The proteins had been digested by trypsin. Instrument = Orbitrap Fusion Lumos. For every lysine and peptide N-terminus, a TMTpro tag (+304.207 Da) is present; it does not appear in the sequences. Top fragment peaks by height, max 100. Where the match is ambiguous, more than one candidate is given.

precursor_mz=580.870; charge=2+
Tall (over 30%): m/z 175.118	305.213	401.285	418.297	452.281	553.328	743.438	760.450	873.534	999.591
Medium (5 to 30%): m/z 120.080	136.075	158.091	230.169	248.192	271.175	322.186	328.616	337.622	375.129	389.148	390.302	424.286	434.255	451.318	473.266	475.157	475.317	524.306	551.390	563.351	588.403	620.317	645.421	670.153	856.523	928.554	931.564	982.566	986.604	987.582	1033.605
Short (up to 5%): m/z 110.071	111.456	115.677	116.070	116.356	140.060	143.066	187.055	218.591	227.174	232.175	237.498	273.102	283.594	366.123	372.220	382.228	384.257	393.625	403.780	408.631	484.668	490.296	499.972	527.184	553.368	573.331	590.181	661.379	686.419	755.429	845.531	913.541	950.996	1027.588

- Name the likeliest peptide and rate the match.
  IGIGDIIR
Confidence: almost certain

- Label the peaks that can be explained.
  401.285 [y3] | 760.450 [b5] | 175.118 [y1] | 418.297 [b1] | 743.438 [y7] | 305.213 [tag ion] | 873.534 [b6] | 475.317 [b2] | 986.604 [b7] | 271.175 [y2-NH3] | 390.302 [a1] | 158.091 [y1-NH3] | 588.403 [b3] | 645.421 [b4] | 384.257 [y3-NH3] | 372.220 [y7^2] | 686.419 [y6] | 573.331 [y5] | 227.174 [internal-II]

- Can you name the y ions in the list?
  y1, y3, y5, y6 and y7.

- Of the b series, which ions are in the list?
  b1, b2, b3, b4, b5, b6 and b7.

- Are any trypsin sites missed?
  Missed cleavages: none.

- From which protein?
  CST complex subunit STN1 (Stn1, Q8K2X3), residues 136 to 143.